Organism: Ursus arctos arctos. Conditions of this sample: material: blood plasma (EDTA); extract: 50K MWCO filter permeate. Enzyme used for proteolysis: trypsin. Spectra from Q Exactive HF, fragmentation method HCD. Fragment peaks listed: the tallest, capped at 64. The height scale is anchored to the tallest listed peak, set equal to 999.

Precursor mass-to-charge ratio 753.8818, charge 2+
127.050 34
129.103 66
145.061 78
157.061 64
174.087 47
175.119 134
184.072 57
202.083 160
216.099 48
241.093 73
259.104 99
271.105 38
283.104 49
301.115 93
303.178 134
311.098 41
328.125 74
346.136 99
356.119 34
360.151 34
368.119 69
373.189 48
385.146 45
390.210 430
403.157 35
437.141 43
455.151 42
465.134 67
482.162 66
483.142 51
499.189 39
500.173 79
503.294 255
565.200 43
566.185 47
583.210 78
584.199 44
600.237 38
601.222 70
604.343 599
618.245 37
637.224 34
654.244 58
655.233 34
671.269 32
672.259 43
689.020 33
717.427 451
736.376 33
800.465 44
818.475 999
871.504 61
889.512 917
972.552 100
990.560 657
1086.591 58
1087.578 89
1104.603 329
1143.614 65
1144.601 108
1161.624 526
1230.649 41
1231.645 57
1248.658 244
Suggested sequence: GSNSGNTATLTISGAR (near certain)
Chemical formula: C59H103N21O25 | Calculated mass: 1505.7434 Da | Mass error: +3.7 ppm | Explained intensity: 86% | Bonds covered: 13 of 15 | Observed mass: 1505.749 Da | Cleavage: one end was not made by the enzyme | Order not fixed by the main ion series: G1-S2, G14-A15
Fragment annotation:
| m/z | ion |
|---|---|
| 175.119 | y1 |
| 303.178 | y3 |
| 390.210 | y4 |
| 503.294 | y5 |
| 604.343 | y6 |
| 717.427 | y7 |
| 818.475 | y8 |
| 889.512 | y9 |
| 990.560 | y10 |
| 1104.603 | y11 |
| 1161.624 | y12 |
| 1248.658 | y13 |
| 145.061 | b2 |
| 259.104 | b3 |
| 346.136 | b4 |
| 403.157 | b5 |
| 618.245 | b7 |
| 800.465 | y8-H2O |
| 871.504 | y9-H2O |
| 972.552 | y10-H2O |
| 1086.591 | y11-H2O |
| 1087.578 | y11-NH3 |
| 1143.614 | y12-H2O |
| 1144.601 | y12-NH3 |
| 1230.649 | y13-H2O |
| 127.050 | b2-H2O |
| 241.093 | b3-H2O |
| 328.125 | b4-H2O |
| 385.146 | b5-H2O |
| 499.189 | b6-H2O |
| 500.173 | b6-NH3 |
| 600.237 | b7-H2O |
| 601.222 | b7-NH3 |
| 671.269 | b8-H2O |
| 672.259 | b8-NH3 |
| 174.087 | SN-CO internal |
| 184.072 | SN-H2O internal |
| 202.083 | SN internal |
| 216.099 | NT internal |
| 360.151 | SGNT internal |
| 1231.645 | y13-H2O M+1 |